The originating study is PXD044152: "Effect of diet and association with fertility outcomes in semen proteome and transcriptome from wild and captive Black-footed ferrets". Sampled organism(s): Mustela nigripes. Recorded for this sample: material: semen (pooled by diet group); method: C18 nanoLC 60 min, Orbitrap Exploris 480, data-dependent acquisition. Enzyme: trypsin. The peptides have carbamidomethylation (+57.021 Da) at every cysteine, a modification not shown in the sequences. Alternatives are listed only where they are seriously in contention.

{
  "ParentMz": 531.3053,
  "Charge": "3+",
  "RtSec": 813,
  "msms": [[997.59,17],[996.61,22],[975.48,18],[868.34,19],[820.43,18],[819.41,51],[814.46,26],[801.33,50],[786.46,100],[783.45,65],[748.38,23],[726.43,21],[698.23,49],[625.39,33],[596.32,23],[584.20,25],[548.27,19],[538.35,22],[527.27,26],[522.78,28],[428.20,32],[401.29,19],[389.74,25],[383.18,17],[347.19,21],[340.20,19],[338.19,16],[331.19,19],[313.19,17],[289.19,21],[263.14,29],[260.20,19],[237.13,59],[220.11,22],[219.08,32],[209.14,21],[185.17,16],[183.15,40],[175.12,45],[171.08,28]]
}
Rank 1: VHSSGKPIPACVVLK (90%)
Formula: C71H122N20O19S | Matched intensity: 29% | Bonds covered: 5 of 14 | Neutral mass: 1590.894 Da | Residues the ladder does not order: V1-H2, S3-K6, P9-V13, L14-K15
Fragment matches: a2 at 209.14, b2 at 237.13, y2 at 260.20, b7-18^2 at 338.19, b7^2 at 347.19, int. PACV at 428.20, int. PACVV at 527.27, b6 at 596.32, y7 at 786.46, y9 at 996.61